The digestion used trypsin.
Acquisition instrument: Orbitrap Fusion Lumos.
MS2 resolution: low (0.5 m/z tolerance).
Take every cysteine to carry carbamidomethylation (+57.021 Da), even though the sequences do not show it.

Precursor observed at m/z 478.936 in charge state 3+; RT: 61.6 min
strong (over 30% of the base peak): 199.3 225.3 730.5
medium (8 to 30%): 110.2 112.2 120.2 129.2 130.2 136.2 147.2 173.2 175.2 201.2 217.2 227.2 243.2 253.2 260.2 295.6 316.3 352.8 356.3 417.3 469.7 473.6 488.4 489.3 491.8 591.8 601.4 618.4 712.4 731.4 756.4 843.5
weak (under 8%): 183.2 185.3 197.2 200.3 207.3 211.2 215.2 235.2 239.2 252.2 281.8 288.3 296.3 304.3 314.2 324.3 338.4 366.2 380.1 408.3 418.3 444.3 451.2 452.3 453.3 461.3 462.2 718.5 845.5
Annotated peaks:
147.2  y1
260.2  y2
618.4  y6
366.2  y7(2+)
845.5  y8
491.8  y9(2+)
591.8  y11(2+)
253.2  b2
324.3  b3
295.6  b5(2+)
352.8  b6(2+)
129.2  y1-H2O
130.2  y1-NH3
243.2  y2-NH3
235.2  b2-H2O
112.2  a1
225.3  a2
296.3  a3
110.2  immonium H
First choice: (+26.02)-LLAEHNLEASAIK
Certainty: 0.85
Lower-ranked matches: none of these (prob. 0.15)
Modified residues: an acetaldehyde adduct on the N-terminus
Monoisotopic mass: 1433.7878 Da
Explained intensity: 32%
Backbone bonds with an ion: 8 of 12
Order not fixed by the main ion series: L1-L2, E8-A11